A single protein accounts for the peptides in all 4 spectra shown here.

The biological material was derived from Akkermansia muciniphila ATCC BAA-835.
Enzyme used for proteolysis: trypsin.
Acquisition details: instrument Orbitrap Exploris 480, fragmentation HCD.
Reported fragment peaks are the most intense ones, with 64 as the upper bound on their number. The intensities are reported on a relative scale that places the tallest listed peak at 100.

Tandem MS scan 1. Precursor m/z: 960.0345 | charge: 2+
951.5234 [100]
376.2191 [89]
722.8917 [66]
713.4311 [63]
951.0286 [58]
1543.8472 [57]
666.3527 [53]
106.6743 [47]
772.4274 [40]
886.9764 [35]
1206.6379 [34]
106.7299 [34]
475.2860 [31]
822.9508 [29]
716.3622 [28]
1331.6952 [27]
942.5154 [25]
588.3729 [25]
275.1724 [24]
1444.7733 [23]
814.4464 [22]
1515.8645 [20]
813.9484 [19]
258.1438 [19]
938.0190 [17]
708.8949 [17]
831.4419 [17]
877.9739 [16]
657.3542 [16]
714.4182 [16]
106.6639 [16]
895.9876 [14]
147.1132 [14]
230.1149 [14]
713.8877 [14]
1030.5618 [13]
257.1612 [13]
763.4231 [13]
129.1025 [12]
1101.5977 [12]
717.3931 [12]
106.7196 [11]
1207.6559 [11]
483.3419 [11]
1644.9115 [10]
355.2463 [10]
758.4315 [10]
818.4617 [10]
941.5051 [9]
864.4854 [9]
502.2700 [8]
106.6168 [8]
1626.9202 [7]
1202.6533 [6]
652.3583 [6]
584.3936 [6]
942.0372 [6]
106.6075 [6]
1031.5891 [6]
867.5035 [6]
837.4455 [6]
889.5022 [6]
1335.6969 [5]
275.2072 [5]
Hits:
- RVVKTEPGYATELVTQK (0.99)
Matched peaks: {"y1": 147.1132, "y2": 275.1724, "y3": 376.2191, "y4": 475.2860, "y5": 588.3729, "y7": 818.4617, "y8": 889.5022, "y11": 1206.6379, "y12": 1335.6969, "b3": 355.2463, "b4": 483.3419, "b5": 584.3936, "b6": 713.4311, "b8": 867.5035, "b9": 1030.5618, "b10": 1101.5977, "b11": 1202.6533, "b12": 1331.6952, "b12²⁺": 666.3527, "b13": 1444.7733, "b13²⁺": 722.8917, "b14": 1543.8472, "b14²⁺": 772.4274, "b15": 1644.9115, "b15²⁺": 822.9508, "b16²⁺": 886.9764, "y1-H2O": 129.1025, "y2-H2O": 257.1612, "y2-NH3": 258.1438, "b12-H2O²⁺": 657.3542, "b13-H2O²⁺": 713.8877, "b14-H2O²⁺": 763.4231, "b15-H2O²⁺": 813.9484, "b15-NH3²⁺": 814.4464, "b16-H2O²⁺": 877.9739, "prec-H2O²⁺": 951.0286, "prec-NH3²⁺": 951.5234, "int(TQ)": 230.1149}

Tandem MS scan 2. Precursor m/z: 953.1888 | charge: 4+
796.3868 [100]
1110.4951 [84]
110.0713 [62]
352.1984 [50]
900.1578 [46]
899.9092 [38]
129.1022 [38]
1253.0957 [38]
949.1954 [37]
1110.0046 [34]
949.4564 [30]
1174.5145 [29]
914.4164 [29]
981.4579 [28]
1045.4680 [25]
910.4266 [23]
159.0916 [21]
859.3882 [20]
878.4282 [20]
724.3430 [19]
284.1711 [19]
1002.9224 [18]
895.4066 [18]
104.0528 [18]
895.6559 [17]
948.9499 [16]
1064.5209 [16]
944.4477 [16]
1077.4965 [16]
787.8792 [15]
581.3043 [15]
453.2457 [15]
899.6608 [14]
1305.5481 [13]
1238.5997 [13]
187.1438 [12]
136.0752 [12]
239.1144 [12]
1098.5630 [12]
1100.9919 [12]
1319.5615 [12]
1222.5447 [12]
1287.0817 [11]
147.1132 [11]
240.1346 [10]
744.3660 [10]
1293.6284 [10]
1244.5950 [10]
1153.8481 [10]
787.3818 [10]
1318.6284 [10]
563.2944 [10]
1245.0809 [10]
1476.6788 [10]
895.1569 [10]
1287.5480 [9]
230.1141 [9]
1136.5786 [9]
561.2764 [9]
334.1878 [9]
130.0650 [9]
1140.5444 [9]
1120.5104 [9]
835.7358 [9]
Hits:
- TLHTQYDWEMPEWVRMDPQQKEAWYNYHK (0.99)
Matched peaks: {"y1": 147.1132, "y2": 284.1711, "y4": 561.2764, "y5": 724.3430, "y6": 910.4266, "y7": 981.4579, "y8": 1110.4951, "y9": 1238.5997, "y12²⁺": 796.3868, "y19²⁺": 1253.0957, "y19³⁺": 835.7358, "y20²⁺": 1318.6284, "y27⁴⁺": 899.6608, "b3": 352.1984, "b4": 453.2457, "b5": 581.3043, "b6": 744.3660, "b7": 859.3882, "b8": 1045.4680, "b9": 1174.5145, "b10": 1305.5481, "b17²⁺": 1110.0046, "b19²⁺": 1222.5447, "y1-H2O": 129.1022, "y11-H2O": 1476.6788, "y12-H2O²⁺": 787.3818, "y12-NH3²⁺": 787.8792, "y19-NH3²⁺": 1244.5950, "b3-H2O": 334.1878, "b5-H2O": 563.2944, "b10-H2O": 1287.5480, "b14-H2O²⁺": 899.9092, "b17-H2O²⁺": 1100.9919, "a2": 187.1438, "int(TQ)": 230.1141, "int(HT)": 239.1144, "Imm-M": 104.0528, "Imm-H": 110.0713, "Imm-Y": 136.0752, "Imm-W": 159.0916}

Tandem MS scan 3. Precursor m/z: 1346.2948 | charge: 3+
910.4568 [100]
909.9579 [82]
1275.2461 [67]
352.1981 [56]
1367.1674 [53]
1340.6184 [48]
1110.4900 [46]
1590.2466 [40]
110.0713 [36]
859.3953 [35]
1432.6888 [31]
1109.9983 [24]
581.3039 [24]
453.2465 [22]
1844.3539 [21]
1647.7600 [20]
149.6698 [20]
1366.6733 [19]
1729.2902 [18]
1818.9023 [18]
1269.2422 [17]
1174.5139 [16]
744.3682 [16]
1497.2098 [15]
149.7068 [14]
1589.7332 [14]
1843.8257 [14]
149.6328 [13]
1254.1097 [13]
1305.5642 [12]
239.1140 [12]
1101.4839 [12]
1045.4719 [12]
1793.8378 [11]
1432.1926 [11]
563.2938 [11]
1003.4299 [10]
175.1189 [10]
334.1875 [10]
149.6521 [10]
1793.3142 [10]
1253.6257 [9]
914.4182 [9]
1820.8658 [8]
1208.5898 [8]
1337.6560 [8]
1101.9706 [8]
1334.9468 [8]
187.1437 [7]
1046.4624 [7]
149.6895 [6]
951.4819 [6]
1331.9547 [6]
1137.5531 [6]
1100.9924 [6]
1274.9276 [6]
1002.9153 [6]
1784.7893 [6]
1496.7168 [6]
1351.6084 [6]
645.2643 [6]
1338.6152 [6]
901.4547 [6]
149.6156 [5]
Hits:
- TLHTQYDWEMPEWVRMDPQQKEAWYNYHKAR (0.99)
Matched peaks: {"y1": 175.1189, "y7": 951.4819, "y8": 1137.5531, "y9": 1208.5898, "y10": 1337.6560, "y14": 1818.9023, "y14²⁺": 909.9579, "y19²⁺": 1253.6257, "y21²⁺": 1366.6733, "y22²⁺": 1432.1926, "y23²⁺": 1496.7168, "y24²⁺": 1589.7332, "b3": 352.1981, "b4": 453.2465, "b5": 581.3039, "b6": 744.3682, "b7": 859.3953, "b8": 1045.4719, "b9": 1174.5139, "b10": 1305.5642, "b17²⁺": 1109.9983, "y14-NH3²⁺": 901.4547, "b3-H2O": 334.1875, "b5-H2O": 563.2938, "b17-H2O²⁺": 1100.9924, "b17-NH3²⁺": 1101.4839, "a2": 187.1437, "prec-NH3³⁺": 1340.6184, "int(HT)": 239.1140, "Imm-H": 110.0713, "y14²⁺ 13C": 910.4568, "y21²⁺ 13C": 1367.1674, "y22²⁺ 13C": 1432.6888, "y23²⁺ 13C": 1497.2098, "y24²⁺ 13C": 1590.2466}

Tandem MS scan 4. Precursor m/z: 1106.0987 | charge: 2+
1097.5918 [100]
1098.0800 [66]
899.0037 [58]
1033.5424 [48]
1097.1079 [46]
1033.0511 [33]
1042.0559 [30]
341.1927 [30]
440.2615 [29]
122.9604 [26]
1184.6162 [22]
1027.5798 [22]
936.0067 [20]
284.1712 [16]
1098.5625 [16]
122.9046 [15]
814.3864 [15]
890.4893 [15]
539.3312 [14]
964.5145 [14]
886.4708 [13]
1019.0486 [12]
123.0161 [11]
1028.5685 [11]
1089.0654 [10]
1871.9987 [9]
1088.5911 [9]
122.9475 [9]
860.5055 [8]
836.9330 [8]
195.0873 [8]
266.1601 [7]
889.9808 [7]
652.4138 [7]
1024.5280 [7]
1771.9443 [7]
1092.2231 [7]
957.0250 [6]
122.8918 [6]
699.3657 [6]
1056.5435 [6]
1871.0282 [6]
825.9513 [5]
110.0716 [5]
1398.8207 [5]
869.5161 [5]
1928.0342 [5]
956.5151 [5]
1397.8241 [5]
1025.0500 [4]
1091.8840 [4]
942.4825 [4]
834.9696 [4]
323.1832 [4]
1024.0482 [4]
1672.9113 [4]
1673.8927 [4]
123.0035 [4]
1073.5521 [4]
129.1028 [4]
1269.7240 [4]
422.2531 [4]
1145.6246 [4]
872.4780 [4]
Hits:
- WLDQRDKNKPFMLVVGHK (0.99)
Matched peaks: {"y2": 284.1712, "y3": 341.1927, "y4": 440.2615, "y5": 539.3312, "y6": 652.4138, "y9": 1027.5798, "y11": 1269.7240, "y12": 1397.8241, "y14²⁺": 834.9696, "y15²⁺": 899.0037, "y16²⁺": 956.5151, "b5": 699.3657, "b6": 814.3864, "b7": 942.4825, "b9": 1184.6162, "b13²⁺": 836.9330, "b14": 1771.9443, "b14²⁺": 886.4708, "b15": 1871.0282, "b15²⁺": 936.0067, "b16": 1928.0342, "b16²⁺": 964.5145, "b17²⁺": 1033.0511, "y1-H2O": 129.1028, "y2-H2O": 266.1601, "y3-H2O": 323.1832, "y4-H2O": 422.2531, "y14-H2O²⁺": 825.9513, "y15-H2O²⁺": 889.9808, "y15-NH3²⁺": 890.4893, "b17-H2O²⁺": 1024.0482, "b17-NH3²⁺": 1024.5280, "prec-H2O²⁺": 1097.1079, "prec-NH3²⁺": 1097.5918, "int(GH)": 195.0873, "Imm-H": 110.0716, "y16²⁺ 13C": 957.0250, "y12 13C": 1398.8207}

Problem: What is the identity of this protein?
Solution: Sulfatase (Amuc_1033, B2UQX4).

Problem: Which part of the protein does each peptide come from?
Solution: RVVKTEPGYATELVTQK (181-197), WLDQRDKNKPFMLVVGHK (201-218), TLHTQYDWEMPEWVRMDPQQKEAWYNYHK (297-325), TLHTQYDWEMPEWVRMDPQQKEAWYNYHKAR (297-327).

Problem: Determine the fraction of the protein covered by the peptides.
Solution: 11% of the sequence (66 out of 581 residues).